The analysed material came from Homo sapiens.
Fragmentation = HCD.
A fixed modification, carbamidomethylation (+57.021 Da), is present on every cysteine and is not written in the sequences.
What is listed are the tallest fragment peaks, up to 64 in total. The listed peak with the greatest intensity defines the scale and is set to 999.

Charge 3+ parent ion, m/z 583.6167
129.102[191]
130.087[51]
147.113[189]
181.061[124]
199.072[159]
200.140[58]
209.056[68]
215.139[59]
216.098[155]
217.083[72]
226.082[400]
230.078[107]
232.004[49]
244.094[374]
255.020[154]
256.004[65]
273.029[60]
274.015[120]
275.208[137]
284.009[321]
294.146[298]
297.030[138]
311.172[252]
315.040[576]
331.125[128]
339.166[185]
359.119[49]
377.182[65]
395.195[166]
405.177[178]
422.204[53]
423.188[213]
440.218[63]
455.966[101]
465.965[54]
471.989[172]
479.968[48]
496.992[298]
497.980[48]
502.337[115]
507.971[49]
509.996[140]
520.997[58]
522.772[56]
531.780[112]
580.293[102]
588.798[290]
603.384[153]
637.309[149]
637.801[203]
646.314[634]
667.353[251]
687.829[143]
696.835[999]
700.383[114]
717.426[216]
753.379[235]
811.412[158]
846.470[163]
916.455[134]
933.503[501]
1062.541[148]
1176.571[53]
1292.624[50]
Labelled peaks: 147.11: y1, 275.21: y2, 502.34: y4, 603.38: y5, 717.43: y6, 846.47: y7, 933.50: y8, 1062.54: y9, 531.78: y9^2, 588.80: y10^2, 646.31: y11^2, 696.84: y12^2, 753.38: y13^2, 244.09: b2, 129.10: y1-H2O, 130.09: y1-NH3, 522.77: y9-H2O^2, 637.31: y11-H2O^2, 637.80: y11-NH3^2, 687.83: y12-H2O^2, 226.08: b2-H2O, 339.17: b3-H2O, 440.22: b4-H2O, 216.10: a2, 199.07: int. TD-H2O, 215.14: int. LT, 217.08: int. TD, 230.08: int. DN, 331.13: int. TDN, 359.12: int. DNE
Candidate peptides:
#1 ENLTDNESENTNLKK, 0.99
Mods: none
Mass error: +3.3 ppm
Share of listed intensity explained: 57%
Species: Homo sapiens
Neutral mass: 1747.828 Da
Residues whose order the peaks leave open: E1-N2, N12-L13